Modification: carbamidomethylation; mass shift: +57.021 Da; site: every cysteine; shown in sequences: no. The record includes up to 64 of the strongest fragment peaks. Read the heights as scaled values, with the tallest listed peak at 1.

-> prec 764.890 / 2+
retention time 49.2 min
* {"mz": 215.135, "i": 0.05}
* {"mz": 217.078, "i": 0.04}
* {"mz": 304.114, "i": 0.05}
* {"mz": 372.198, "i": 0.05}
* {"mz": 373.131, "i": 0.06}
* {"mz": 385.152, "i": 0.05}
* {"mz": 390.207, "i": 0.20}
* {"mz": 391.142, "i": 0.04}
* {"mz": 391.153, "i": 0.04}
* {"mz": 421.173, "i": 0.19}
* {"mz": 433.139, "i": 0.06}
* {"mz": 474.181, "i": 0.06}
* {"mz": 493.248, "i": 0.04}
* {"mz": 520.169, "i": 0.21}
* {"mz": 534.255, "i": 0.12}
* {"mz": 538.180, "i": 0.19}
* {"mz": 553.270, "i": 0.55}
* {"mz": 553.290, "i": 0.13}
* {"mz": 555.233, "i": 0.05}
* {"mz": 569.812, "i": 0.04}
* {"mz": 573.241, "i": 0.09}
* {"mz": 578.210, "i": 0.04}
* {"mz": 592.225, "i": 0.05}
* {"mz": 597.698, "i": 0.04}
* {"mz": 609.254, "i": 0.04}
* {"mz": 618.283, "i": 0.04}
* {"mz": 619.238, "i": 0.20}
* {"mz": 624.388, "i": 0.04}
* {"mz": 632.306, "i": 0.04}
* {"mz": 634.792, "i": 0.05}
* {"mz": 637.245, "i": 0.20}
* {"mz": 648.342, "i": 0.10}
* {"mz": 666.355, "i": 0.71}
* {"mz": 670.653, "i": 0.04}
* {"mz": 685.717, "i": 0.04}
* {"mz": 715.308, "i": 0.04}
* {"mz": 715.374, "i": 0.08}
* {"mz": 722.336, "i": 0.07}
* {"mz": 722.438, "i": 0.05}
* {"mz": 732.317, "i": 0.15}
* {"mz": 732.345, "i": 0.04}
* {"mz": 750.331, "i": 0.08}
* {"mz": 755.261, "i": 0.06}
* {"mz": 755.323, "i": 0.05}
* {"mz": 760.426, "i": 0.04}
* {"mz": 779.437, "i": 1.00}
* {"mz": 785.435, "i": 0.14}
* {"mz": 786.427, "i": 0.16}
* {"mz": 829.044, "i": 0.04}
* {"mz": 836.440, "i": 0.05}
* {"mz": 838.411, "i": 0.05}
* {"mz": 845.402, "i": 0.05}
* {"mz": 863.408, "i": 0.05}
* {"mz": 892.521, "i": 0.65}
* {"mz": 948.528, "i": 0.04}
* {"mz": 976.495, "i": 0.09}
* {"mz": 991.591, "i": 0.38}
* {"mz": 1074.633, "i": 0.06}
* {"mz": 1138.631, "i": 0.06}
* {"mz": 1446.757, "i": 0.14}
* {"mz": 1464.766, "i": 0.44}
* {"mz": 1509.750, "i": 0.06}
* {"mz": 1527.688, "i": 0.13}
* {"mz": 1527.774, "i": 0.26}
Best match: SESSM[Oxidation]VIIIYSQR
Reliability: 99%
Modified residues: oxidation on M5
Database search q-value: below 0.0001
Measured neutral mass: 1527.765 Da
What each peak is: 779.437 [y6], 666.355 [y5], 892.521 [y7], 553.270 [y4], 991.591 [y8], 520.169 [b5-18], 619.238 [b6-18], 390.207 [y3], 637.245 [b6], 421.173 [internal SSM[Oxidation]V], 538.180 [b5], 732.317 [b7-18], 648.342 [y5-18], 976.495 [b9], 750.331 [b7], 722.336 [a7], 1138.631 [y9], 373.131 [b4-18], 474.181 [b5-64], 863.408 [b8], 304.114 [b3], 845.402 [b8-18], 372.198 [y3-18], 569.812 [y9^2], 609.254 [a6], 391.142 [b4], 217.078 [b2]

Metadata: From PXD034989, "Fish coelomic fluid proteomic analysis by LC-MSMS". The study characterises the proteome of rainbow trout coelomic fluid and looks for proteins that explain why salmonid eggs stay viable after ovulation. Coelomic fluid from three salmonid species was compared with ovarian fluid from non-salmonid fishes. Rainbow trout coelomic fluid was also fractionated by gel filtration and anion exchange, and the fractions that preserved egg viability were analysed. Proteolytic enzyme: trypsin. The experiment used timsTOF Pro as its mass spectrometer.